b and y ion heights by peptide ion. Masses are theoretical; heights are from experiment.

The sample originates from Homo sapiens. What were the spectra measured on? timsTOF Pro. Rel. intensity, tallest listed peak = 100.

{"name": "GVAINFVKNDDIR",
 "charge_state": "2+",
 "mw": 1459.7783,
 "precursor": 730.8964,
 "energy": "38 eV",
 "x": [288.203, 403.230, 518.257, 602.330, 632.300, 760.395, 829.493, 859.463, 1006.532, 1120.575, 1173.590],
 "rel_int": [100, 45, 73, 44, 80, 69, 39, 36, 43, 21, 87],
 "ann": ["y2", "y3", "y4", "b6", "y5", "y6", "b8", "y7", "y8", "y9", "b11"]}

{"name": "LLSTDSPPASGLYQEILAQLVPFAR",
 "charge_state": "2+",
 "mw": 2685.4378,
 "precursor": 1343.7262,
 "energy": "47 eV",
 "x": [393.224, 490.277, 530.282, 589.346, 714.367, 830.488, 901.525, 969.489, 1014.609, 1026.510, 1547.858],
 "rel_int": [43, 91, 27, 100, 78, 85, 40, 57, 64, 44, 32],
 "ann": ["y3", "y4", "b5", "y5", "b7", "y7", "y8", "b10", "y9", "b11", "y13"]}

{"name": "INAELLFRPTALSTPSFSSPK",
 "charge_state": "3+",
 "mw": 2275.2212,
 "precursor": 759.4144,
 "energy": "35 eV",
 "x": [299.171, 418.230, 428.214, 541.298, 565.298, 578.330, 652.330, 654.382, 660.346, 738.396, 749.383, 801.451, 811.930, 868.473, 925.015, 937.463, 989.536, 1025.054, 1082.076, 1222.631, 1319.684],
 "rel_int": [56, 45, 54, 42, 73, 68, 62, 72, 75, 100, 98, 42, 80, 78, 88, 45, 70, 77, 60, 40, 38],
 "ann": ["b3", "y4", "b4", "b5", "y5", "b10(2+)", "y6", "b6", "y13(2+)", "y14(2+)", "y7", "b7", "y15(2+)", "y16(2+)", "y17(2+)", "y9", "y18(2+)", "y19(2+)", "y20(2+)", "y12", "y13"]}

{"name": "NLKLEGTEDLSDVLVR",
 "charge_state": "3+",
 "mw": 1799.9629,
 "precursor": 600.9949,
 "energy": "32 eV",
 "x": [356.229, 387.271, 469.313, 486.340, 523.280, 598.356, 600.809, 601.367, 655.377, 658.322, 688.399, 756.425, 801.483, 885.468, 916.510, 1000.495, 1045.552],
 "rel_int": [59, 35, 19, 40, 54, 46, 73, 44, 43, 33, 100, 33, 70, 31, 19, 21, 44],
 "ann": ["b3", "y3", "b4", "y4", "y9(2+)", "b5", "b11(2+)", "y5", "b6", "b12(2+)", "y6", "b7", "y7", "b8", "y8", "b9", "y9"]}

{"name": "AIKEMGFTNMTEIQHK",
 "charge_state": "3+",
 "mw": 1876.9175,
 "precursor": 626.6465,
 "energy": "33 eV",
 "x": [442.266, 525.314, 654.357, 755.405, 777.396, 886.445, 992.487, 1000.488],
 "rel_int": [64, 60, 43, 83, 65, 53, 100, 37],
 "ann": ["b4", "y4", "y5", "y6", "b7", "y7", "b9", "y8"]}

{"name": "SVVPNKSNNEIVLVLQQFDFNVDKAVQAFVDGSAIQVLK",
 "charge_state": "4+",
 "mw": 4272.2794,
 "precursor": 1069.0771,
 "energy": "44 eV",
 "x": [260.197, 286.176, 487.324, 588.835, 591.809, 600.408, 625.367, 641.344, 688.383, 697.886, 747.420, 758.477, 803.962, 815.499, 826.442, 930.525, 1001.552, 1005.555, 1029.594, 1063.068, 1069.527, 1075.086, 1132.600, 1176.662, 1193.624, 1206.134, 1243.158, 1247.699, 1300.671, 1375.758, 1390.734, 1449.772, 1493.832, 1549.319, 1606.916],
 "rel_int": [17, 56, 44, 49, 56, 28, 43, 54, 49, 48, 59, 34, 42, 27, 29, 100, 54, 48, 65, 55, 5, 36, 34, 20, 24, 41, 36, 24, 21, 28, 40, 13, 23, 36, 33],
 "ann": ["y2", "b3", "y4", "y11(2+)", "b11(2+)", "y5", "b6", "b12(2+)", "y13(2+)", "b13(2+)", "b14(2+)", "y7", "b15(2+)", "y8", "b8", "y9", "y19(2+)", "b18(2+)", "y10", "b19(2+)", "b10", "y20(2+)", "y21(2+)", "y11", "b21(2+)", "y22(2+)", "b22(2+)", "y12", "b23(2+)", "y13", "y25(2+)", "b26(2+)", "b14", "b28(2+)", "b15"]}

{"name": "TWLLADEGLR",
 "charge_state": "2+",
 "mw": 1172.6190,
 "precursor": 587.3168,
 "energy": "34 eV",
 "x": [288.134, 345.224, 401.218, 474.267, 585.340, 589.294, 660.331, 773.415, 886.499],
 "rel_int": [100, 32, 38, 82, 38, 27, 81, 36, 33],
 "ann": ["b2", "y3", "b3", "y4", "b5", "y5", "y6", "y7", "y8"]}

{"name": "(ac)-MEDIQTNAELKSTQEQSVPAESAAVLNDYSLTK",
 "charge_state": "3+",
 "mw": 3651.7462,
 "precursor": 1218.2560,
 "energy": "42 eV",
 "x": [418.128, 448.277, 531.212, 659.271, 752.353, 789.904, 840.410, 944.933, 953.494, 988.449, 1187.525, 1194.636],
 "rel_int": [83, 71, 43, 91, 66, 100, 98, 81, 58, 84, 37, 23],
 "ann": ["b3", "y4", "b4", "b5", "b13(2+)", "y15(2+)", "y7", "b16(2+)", "y8", "b17(2+)", "b10", "y11"]}

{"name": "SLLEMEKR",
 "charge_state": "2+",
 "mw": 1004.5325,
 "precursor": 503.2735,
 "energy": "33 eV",
 "x": [303.214, 432.257, 563.297, 692.340, 805.424, 918.508],
 "rel_int": [31, 28, 92, 100, 90, 23],
 "ann": ["y2", "y3", "y4", "y5", "y6", "y7"]}

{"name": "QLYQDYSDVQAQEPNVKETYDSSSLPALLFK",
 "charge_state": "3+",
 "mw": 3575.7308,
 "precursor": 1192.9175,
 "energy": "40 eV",
 "x": [405.213, 648.299, 688.439, 1112.490, 1119.021, 1340.179],
 "rel_int": [100, 81, 24, 38, 96, 80],
 "ann": ["b3", "b5", "y6", "b9", "b19(2+)", "y24(2+)"]}